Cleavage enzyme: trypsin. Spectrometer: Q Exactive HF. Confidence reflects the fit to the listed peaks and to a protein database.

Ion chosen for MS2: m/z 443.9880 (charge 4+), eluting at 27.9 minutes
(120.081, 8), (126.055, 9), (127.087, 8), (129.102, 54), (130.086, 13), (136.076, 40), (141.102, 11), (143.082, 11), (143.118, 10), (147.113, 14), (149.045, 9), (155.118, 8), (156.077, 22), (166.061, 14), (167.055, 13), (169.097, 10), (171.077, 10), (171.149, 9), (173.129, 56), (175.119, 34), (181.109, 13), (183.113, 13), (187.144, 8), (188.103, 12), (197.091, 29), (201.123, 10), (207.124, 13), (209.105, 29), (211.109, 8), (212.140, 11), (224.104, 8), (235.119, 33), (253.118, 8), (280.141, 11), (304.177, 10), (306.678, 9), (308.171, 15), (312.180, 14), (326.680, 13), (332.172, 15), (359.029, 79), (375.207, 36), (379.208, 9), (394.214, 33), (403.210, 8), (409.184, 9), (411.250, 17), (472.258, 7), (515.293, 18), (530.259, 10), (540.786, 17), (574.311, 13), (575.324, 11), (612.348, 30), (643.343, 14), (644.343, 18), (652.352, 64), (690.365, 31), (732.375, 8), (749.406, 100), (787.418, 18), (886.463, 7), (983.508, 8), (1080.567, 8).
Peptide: NTVVAHAPPHPPVRGSH
ID confidence: probable, 90%
PTMs: none
Theoretical neutral mass: 1771.9230 Da
Cleavages seen: 6 of 16
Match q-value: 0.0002
Termini: one end was not made by the enzyme
Matched peaks: {"y1": 156.077, "a2": 188.103, "internal-AHA": 280.141, "internal-VAH": 308.171, "y6(2+)": 326.680, "internal-PPH": 332.172, "y7(2+)": 375.207, "internal-VAHA": 379.208, "internal-HAPP": 403.210, "y10(2+)": 540.786, "y6": 652.352, "y7-NH3": 732.375, "y7": 749.406, "y8": 886.463, "y9": 983.508, "y10": 1080.567}